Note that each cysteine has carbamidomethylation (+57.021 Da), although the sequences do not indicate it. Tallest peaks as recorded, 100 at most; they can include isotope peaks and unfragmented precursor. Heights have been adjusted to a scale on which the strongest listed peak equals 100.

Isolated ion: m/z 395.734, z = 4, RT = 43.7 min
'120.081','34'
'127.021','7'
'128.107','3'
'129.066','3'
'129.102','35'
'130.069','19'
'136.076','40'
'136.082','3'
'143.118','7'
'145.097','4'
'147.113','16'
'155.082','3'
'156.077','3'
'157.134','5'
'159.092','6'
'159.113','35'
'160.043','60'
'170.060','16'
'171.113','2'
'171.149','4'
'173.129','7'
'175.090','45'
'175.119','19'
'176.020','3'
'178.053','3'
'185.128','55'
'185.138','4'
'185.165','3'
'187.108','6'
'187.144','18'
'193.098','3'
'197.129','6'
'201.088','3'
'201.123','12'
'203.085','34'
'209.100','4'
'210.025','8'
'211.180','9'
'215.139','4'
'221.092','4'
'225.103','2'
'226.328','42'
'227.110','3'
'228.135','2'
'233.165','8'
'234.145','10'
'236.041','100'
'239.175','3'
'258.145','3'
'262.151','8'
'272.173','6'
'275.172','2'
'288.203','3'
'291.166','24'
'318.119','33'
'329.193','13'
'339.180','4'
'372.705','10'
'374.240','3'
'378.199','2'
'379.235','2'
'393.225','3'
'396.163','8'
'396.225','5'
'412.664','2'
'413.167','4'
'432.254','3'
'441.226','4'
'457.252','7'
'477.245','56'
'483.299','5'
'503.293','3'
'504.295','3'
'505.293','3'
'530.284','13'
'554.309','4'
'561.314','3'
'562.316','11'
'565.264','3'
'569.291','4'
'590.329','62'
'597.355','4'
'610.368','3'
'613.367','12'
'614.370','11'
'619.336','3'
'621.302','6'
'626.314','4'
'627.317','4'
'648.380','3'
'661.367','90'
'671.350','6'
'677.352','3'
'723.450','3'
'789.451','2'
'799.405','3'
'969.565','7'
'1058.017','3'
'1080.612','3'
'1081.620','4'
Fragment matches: 147.113 y1, 275.172 y2, 374.240 y3, 610.368 y5, 723.450 y6, 483.299 y9^2, 1080.612 y10, 597.355 y11^2, 432.254 y12^3, 187.108 b2, 129.102 y1-H2O, 258.145 y2-NH3, 159.113 a2, 1081.620 y10+i
Putative peptide: SVVTLDGGKLVHVQK
Confidence: probable
Other possibilities: none found
PTMs: none
Chemical formula: C70H122N20O21
Theoretical neutral mass: 1578.9093 Da
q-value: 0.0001
From protein: Fatty acid-binding protein, heart (Fabp3, P07483)
Position in protein: 83-97
Organism: Rattus norvegicus
Neutral mass: 1578.907 Da
Probable second peptide in the scan: MAIWGSK, 2+, precursor 396.71. Ions: 203.085 b2, 234.145 y2, 291.166 y3, 477.245 y4, 590.329 y5, 661.367 y6

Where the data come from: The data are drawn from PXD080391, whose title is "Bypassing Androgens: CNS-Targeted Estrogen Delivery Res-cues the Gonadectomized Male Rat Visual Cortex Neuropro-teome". The material is from Rattus norvegicus. Sample conditions: strain: Brown Norway; material: visual cortex. Protease used: trypsin. Mass spectrometer used: Orbitrap Exploris 480.